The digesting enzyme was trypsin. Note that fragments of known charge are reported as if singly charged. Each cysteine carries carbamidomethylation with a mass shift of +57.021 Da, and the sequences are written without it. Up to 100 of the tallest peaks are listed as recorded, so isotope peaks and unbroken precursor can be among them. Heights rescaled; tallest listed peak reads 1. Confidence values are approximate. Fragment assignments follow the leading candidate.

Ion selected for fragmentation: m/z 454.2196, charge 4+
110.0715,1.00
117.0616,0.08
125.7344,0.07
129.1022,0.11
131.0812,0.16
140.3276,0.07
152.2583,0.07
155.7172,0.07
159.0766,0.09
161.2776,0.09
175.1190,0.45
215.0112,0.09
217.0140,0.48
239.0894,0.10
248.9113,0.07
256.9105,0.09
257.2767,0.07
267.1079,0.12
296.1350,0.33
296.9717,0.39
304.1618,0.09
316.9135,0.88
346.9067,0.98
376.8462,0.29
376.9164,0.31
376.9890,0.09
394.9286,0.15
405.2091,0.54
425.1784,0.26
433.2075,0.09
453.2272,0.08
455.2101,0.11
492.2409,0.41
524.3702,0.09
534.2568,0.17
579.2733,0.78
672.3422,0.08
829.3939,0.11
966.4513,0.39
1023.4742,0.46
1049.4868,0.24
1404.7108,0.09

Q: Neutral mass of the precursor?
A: The neutral mass is 1812.849 Da, from (m/z − 1.00728) × 4.

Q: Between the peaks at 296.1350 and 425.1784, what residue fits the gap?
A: The spacing of 129.0434 matches glutamate (E), whose residue mass is 129.0426.

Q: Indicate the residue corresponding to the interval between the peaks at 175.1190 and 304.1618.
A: Difference 129.0428, in line with glutamate (E) (residue mass 129.0426).

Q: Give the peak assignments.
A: 175.12 = y1 +R | 304.16 = y2 +E | 405.21 = y3 +T | 492.24 = y4 +S | 579.27 = y5 +S | 159.08 = b2 +SA | 296.14 = b3 +H | 425.18 = b4 +E | 829.39 = b8 | 966.45 = b9 +H | 534.26 = b10++ +T | 1049.49 = b10-H2O | 131.08 = a2 | 267.11 = internal-HE | 110.07 = imm H

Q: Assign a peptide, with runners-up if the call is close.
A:
  SAHEPGLHHTPASSTER: near certain

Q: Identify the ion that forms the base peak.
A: The ion observed at m/z 110.0715 is imm H. It represents the immonium ion of histidine.

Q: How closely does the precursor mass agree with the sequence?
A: The theoretical value, m/z 454.2199, yields a relative error of -0.6 ppm.

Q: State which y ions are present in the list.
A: y1, y2, y3, y4 and y5.

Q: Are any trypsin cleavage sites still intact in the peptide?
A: None present.